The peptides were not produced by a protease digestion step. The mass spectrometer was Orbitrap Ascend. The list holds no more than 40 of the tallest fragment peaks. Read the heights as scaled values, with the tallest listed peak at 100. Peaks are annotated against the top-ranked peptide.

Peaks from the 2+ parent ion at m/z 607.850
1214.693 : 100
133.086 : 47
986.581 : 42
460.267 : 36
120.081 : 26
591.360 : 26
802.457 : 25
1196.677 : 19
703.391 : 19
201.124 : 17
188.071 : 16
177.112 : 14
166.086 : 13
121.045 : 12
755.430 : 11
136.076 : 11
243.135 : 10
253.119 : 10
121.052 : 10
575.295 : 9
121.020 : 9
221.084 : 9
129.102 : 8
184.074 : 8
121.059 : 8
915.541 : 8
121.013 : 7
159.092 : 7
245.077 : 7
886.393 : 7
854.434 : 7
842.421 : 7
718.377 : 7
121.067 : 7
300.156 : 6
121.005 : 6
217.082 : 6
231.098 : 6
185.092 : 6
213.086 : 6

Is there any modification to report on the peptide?
No modifications to list.

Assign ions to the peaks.
460.27	y3+
575.30	y4+
703.39	y5+
802.46	y6+
915.54	y7+
986.58	y8+
300.16	b3+
755.43	b7+
201.12	a2+
1214.69	p+
159.09	W immonium

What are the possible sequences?
EVALVKDVRW
Match probability: 0.99